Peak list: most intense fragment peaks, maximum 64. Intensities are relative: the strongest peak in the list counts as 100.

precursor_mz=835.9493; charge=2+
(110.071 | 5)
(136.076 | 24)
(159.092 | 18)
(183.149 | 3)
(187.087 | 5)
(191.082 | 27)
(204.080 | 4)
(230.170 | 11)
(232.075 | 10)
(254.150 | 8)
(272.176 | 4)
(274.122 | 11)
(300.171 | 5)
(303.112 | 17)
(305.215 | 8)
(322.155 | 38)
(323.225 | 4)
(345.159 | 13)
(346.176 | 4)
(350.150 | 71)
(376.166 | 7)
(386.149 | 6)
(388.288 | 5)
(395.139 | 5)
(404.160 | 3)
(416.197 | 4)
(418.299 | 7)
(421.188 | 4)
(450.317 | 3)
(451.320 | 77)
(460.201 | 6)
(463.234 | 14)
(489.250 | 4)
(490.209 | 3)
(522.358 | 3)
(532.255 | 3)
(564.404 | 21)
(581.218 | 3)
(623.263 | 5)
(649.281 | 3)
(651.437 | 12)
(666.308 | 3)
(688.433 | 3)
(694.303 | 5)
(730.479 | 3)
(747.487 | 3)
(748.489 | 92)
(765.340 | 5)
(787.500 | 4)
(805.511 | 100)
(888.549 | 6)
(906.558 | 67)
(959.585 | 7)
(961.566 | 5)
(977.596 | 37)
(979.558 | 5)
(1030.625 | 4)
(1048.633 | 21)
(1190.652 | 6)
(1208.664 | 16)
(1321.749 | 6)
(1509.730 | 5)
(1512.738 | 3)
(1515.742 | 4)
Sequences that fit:
1. YWLC[Carbamidomethyl]AATGPSIK[TMTpro] | almost certain
Measured neutral mass: 1669.884 Da | Residues whose order the peaks leave open: Y1-W2
Assignments: 136.08 imm Y, 159.09 imm W, 204.08 internal C[Carbamidomethyl]A-CO, 232.08 internal C[Carbamidomethyl]A, 272.18 internal WL-CO, 274.12 internal LC[Carbamidomethyl], 300.17 internal WL, 303.11 internal C[Carbamidomethyl]AA, 305.22 whole tag, 322.16 a2, 345.16 internal LC[Carbamidomethyl]A, 350.15 b2, 404.16 internal C[Carbamidomethyl]AAT, 416.20 internal LC[Carbamidomethyl]AA, 451.32 y1, 460.20 internal WLC[Carbamidomethyl], 463.23 b3, 564.40 y2, 623.26 b4, 651.44 y3, 666.31 a5, 694.30 b5, 730.48 y4-H2O, 748.49 y4, 765.34 b6, 787.50 y5-H2O, 805.51 y5, 888.55 y6-H2O, 906.56 y6, 959.59 y7-H2O, 977.60 y7, 1030.63 y8-H2O, 1048.63 y8, 1190.65 y9-H2O, 1208.66 y9, 1321.75 y10

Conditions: The sample derives from Rattus norvegicus. Sample conditions: material: hippocampus; time: young adult (8 weeks old at start); tmt mix: ethanol gavage and water gavage rats; fraction: 11. Proteins were digested with trypsin. MS used: Q Exactive HF.